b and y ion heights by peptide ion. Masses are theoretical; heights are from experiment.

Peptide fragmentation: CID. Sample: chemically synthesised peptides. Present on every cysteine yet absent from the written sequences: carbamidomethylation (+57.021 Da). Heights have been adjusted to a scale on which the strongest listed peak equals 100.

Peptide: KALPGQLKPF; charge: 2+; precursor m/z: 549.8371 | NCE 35
1. 166.086=5 <y1>
2. 200.139=5 <b2>
3. 263.139=71 <y2>
4. 313.223=16 <b3>
5. 354.724=3 <b7(2+)>
6. 391.234=7 <y3>
7. 393.729=7 <y7(2+)>
8. 410.276=4 <b4>
9. 418.771=3 <b8(2+)>
10. 450.271=15 <y8(2+)>
11. 467.298=16 <b5>
12. 485.790=5 <y9(2+)>
13. 504.318=8 <y4>
14. 595.356=4 <b6>
15. 632.377=2 <y5>
16. 689.398=4 <y6>
17. 708.440=21 <b7>
18. 786.451=75 <y7>
19. 836.535=100 <b8>
20. 899.535=15 <y8>
21. 933.588=2 <b9>
22. 970.572=17 <y9>

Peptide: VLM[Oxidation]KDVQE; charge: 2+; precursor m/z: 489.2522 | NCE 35
1. 148.060=12 <y1>
2. 213.160=33 <b2>
3. 276.119=12 <y2>
4. 351.696=2 <b6(2+)>
5. 360.195=25 <b3>
6. 375.187=6 <y3>
7. 383.176=13 <y6(2+)>
8. 415.726=57 <b7(2+)>
9. 439.718=46 <y7(2+)>
10. 603.317=4 <b5>
11. 618.309=41 <y5>
12. 702.385=28 <b6>
13. 765.345=100 <y6>
14. 830.444=56 <b7>
15. 878.429=3 <y7>

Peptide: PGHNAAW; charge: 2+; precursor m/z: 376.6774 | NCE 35
1. 203.595=1 <b4(2+)>
2. 205.097=60 <y1>
3. 239.114=9 <b5(2+)>
4. 274.632=12 <b6(2+)>
5. 276.134=22 <y2>
6. 292.140=7 <b3>
7. 347.171=3 <y3>
8. 406.183=9 <b4>
9. 461.214=4 <y4>
10. 477.220=19 <b5>
11. 548.258=100 <b6>

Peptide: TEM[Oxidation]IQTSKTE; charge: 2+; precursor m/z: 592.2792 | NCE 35
1. 231.098=31 <b2>
2. 249.108=63 <y2>
3. 347.174=2 <y6(2+)>
4. 377.203=34 <y3>
5. 378.133=31 <b3>
6. 464.235=47 <y4>
7. 468.229=18 <b8(2+)>
8. 477.234=32 <y8(2+)>
9. 491.217=32 <b4>
10. 518.753=53 <b9(2+)>
11. 541.755=3 <y9(2+)>
12. 565.283=100 <y5>
13. 619.276=37 <b5>
14. 693.341=45 <y6>
15. 720.323=31 <b6>
16. 806.425=42 <y7>
17. 807.355=44 <b7>
18. 935.450=71 <b8>
19. 953.461=52 <y8>
20. 1036.498=32 <b9>

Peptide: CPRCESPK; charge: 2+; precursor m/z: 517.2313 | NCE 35
1. 147.113=2 <y1>
2. 230.624=1 <y4(2+)>
3. 244.166=40 <y2>
4. 258.091=2 <b2>
5. 287.615=1 <b4(2+)>
6. 331.198=40 <y3>
7. 352.136=3 <b5(2+)>
8. 388.690=6 <y6(2+)>
9. 395.652=12 <b6(2+)>
10. 414.192=6 <b3>
11. 437.216=7 <y7(2+)>
12. 444.179=14 <b7(2+)>
13. 460.240=7 <y4>
14. 574.222=8 <b4>
15. 620.271=7 <y5>
16. 703.265=70 <b5>
17. 776.372=2 <y6>
18. 790.297=100 <b6>
19. 887.350=5 <b7>

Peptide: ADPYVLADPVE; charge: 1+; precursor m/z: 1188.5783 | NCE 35
1. 344.182=1 <y3>
2. 447.187=2 <b4>
3. 459.209=3 <y4>
4. 546.256=13 <b5>
5. 643.330=8 <y6>
6. 659.340=47 <b6>
7. 730.377=38 <b7>
8. 742.398=7 <y7>
9. 845.404=100 <b8>
10. 942.457=2 <b9>
11. 1002.514=18 <y9>
12. 1041.525=37 <b10>

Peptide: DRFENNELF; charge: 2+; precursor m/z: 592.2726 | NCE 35
1. 272.135=2 <b2>
2. 279.170=11 <y2>
3. 408.213=1 <y3>
4. 453.191=19 <b7(2+)>
5. 509.733=100 <b8(2+)>
6. 522.256=2 <y4>
7. 534.759=1 <y8(2+)>
8. 548.246=5 <b4>
9. 636.299=2 <y5>
10. 662.289=4 <b5>
11. 776.332=4 <b6>
12. 905.375=38 <b7>
13. 912.410=4 <y7>
14. 1018.459=55 <b8>

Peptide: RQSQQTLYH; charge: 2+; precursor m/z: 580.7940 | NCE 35
1. 285.167=2 <b2>
2. 319.140=30 <y2>
3. 365.186=3 <b6(2+)>
4. 372.199=1 <b3>
5. 421.728=3 <b7(2+)>
6. 432.224=5 <y3>
7. 500.258=4 <b4>
8. 503.259=4 <b8(2+)>
9. 533.272=6 <y4>
10. 628.316=7 <b5>
11. 661.330=1 <y5>
12. 729.364=11 <b6>
13. 842.448=63 <b7>
14. 876.421=2 <y7>
15. 1004.480=2 <y8>
16. 1005.511=100 <b8>

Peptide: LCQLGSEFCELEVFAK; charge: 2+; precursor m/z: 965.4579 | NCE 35
1. 274.122=3 <b2>
2. 365.218=30 <y3>
3. 402.181=24 <b3>
4. 464.287=26 <y4>
5. 498.247=5 <y8(2+)>
6. 515.265=24 <b4>
7. 572.286=9 <b5>
8. 593.329=21 <y5>
9. 659.318=6 <b6>
10. 679.818=1 <y11(2+)>
11. 706.413=14 <y6>
12. 708.329=2 <y12(2+)>
13. 764.871=1 <y13(2+)>
14. 788.361=13 <b7>
15. 828.901=40 <y14(2+)>
16. 835.456=16 <y7>
17. 908.916=16 <y15(2+)>
18. 935.429=13 <b8>
19. 995.487=41 <y8>
20. 1095.460=4 <b9>
21. 1142.555=65 <y9>
22. 1224.502=7 <b10>
23. 1271.598=34 <y10>
24. 1337.586=10 <b11>
25. 1358.630=39 <y11>
26. 1415.651=100 <y12>
27. 1466.629=13 <b12>
28. 1528.735=31 <y13>
29. 1565.697=24 <b13>
30. 1656.794=11 <y14>
31. 1712.766=9 <b14>
32. 1783.803=3 <b15>